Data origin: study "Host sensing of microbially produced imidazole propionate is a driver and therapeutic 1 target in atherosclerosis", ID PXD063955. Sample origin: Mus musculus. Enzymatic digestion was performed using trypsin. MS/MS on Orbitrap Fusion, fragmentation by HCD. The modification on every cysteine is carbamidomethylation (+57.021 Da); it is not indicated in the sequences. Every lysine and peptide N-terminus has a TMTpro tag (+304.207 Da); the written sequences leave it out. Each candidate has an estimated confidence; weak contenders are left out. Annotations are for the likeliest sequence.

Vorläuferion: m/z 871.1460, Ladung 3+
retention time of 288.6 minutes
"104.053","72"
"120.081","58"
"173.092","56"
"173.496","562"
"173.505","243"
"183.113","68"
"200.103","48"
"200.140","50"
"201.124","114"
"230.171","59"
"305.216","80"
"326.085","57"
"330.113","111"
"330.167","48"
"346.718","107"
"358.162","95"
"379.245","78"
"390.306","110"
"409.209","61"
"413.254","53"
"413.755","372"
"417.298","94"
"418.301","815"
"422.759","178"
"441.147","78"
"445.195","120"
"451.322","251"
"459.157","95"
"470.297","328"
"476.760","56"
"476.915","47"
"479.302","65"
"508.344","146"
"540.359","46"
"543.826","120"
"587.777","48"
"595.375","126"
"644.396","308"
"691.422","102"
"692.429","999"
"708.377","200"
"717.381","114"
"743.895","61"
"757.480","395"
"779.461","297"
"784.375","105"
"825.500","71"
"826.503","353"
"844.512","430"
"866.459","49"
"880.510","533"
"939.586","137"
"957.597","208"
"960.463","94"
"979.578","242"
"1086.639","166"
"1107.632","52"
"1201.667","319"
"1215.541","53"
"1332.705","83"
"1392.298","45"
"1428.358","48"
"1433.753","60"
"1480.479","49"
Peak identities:
ion	m/z
immonium M	104.053
internal TA	173.092
internal IS-18	183.113
internal AQ	200.103
internal IS	201.124
cleaved tag	305.216
internal EIS	330.167
y4(2+)	346.718
internal IQ[Deamidated]D	358.162
a1	390.306
b1	418.301
internal SIQ[Deamidated]D	445.195
y1	451.322
y2	508.344
y3	595.375
b3	644.396
y4	692.429
b4	757.480
y5	779.461
b5-18	826.503
b5	844.512
y6	880.510
b6-18	939.586
b6	957.597
y7	979.578
b7	1086.639
y8	1107.632
b8	1201.667
b9	1332.705
b10	1433.753
Best match: IPEISIQ[Deamidated]DMTAQVTSPSGK
Match probability: 99%
Runners-up: nothing close
Mods: deamidation on Q7; Formula: C101[13C]14H193N23[15N]4O38S; Error: +3.4 ppm; Bonds covered: 17 of 18; Source protein: Filamin-A (Flna, Q8BTM8); Protein positions: 2166-2184; Observed mass: 2610.416 Da